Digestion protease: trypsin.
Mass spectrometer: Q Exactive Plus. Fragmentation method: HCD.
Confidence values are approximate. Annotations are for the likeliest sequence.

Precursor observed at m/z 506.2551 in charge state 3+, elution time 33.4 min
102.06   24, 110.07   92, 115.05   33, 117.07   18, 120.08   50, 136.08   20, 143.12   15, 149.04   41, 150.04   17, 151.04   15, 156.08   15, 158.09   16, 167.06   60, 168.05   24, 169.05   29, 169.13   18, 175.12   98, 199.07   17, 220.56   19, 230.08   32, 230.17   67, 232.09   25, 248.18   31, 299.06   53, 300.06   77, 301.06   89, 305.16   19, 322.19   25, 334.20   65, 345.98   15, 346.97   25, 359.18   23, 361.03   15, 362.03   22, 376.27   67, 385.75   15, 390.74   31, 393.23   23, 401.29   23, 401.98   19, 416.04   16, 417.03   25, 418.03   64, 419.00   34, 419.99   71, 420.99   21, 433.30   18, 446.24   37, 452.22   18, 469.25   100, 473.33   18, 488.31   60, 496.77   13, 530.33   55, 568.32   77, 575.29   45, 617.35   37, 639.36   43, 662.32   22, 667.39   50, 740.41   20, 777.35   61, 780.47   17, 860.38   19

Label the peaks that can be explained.
- y1, 175.12
- y2, 322.19
- y3, 469.25
- y4, 568.32
- y5, 639.36
- y6, 740.41
- b2, 446.24
- b3, 575.29
- b4, 662.32
- b5, 777.35
- y1-NH3, 158.09
- y2-NH3, 305.16
- b6-H2O, 860.38
- Imm-E, 102.06
- Imm-F, 120.08
- intact tag, 230.17

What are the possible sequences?
- (+229.16)-SEESDTAVFFR (99%)

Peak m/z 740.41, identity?
It is y6 at m/z 740.41: the last 6 residues (TAVFFR), charge 1+.